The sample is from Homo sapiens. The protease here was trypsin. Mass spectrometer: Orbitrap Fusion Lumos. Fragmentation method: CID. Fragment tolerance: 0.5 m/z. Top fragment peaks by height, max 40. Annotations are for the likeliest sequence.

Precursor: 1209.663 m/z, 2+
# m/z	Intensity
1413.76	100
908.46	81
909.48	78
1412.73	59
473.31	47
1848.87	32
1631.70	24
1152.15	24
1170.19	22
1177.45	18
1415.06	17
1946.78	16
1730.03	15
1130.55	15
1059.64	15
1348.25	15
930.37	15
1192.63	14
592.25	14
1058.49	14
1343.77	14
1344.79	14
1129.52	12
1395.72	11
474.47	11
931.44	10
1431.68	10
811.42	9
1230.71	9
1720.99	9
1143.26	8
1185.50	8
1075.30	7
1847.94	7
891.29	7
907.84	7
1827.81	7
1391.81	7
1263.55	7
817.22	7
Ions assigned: y2+ = 473.31, y5+ = 811.42, y6+ = 908.46, y7+ = 1075.30, y13+ = 1730.03, b3+ = 592.25, b5+ = 817.22, b6+ = 930.37, b7+ = 1058.49, b8+ = 1129.52, b9+ = 1230.71, b10+ = 1343.77, b11-H3PO4+ = 1412.73, b15-H3PO4+ = 1847.94, y2+ isotope = 474.47, b6+ isotope = 931.44, b10+ isotope = 1344.79
Putative peptide: [TMT6plex]-FQSPQIQATIS[Phospho]PPLQPK[TMT6plex] (confidence 99%)
Share of listed intensity explained: 42%
Source protein: ATP-dependent RNA helicase DHX29 (DHX29, Q7Z478)
Location: 190-206
Observed mass: 2417.311 Da